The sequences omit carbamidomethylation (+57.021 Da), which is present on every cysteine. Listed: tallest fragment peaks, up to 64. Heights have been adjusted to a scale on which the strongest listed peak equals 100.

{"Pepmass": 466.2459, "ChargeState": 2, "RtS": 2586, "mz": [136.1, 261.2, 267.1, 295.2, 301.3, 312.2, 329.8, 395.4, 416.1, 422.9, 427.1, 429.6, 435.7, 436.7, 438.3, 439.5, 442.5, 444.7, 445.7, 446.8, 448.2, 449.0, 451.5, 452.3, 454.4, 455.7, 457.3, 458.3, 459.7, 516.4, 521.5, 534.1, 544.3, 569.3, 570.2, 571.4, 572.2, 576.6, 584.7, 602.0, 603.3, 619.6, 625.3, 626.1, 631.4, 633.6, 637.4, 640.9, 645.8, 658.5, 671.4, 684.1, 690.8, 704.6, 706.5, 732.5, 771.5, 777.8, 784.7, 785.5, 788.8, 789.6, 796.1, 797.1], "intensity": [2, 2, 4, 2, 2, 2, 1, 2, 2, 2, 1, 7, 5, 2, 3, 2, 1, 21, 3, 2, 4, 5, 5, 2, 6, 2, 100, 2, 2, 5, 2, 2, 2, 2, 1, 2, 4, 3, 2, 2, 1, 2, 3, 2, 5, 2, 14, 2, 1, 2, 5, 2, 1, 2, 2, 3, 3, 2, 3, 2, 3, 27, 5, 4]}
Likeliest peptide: [Carbamyl]-VGTDGVVNK, high, 85%
Mods: carbamylation on the N-terminus; Chemical formula: C38H66N12O15; Calculated mass: 930.4771 Da; Error: +0.2 ppm; Residues whose order the peaks leave open: G5-V6, N8-K9
Peak assignments: 457.3 precursor-H2O++, 516.4 y5, 572.2 b6, 631.4 y6, 671.4 b7, 732.5 y7, 771.5 y8-H2O, 789.6 y8

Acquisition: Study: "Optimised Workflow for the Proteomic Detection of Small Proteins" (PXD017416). Organism(s): Bacillus subtilis subsp. subtilis str. 168. Recorded for this sample: strain: 168 trp+; material: cells; extract: Lys-C digest; method: LTQ Orbitrap Elite, CID. Dissociation method: CID. Fragments were measured at unit resolution, so match them within 0.5 m/z.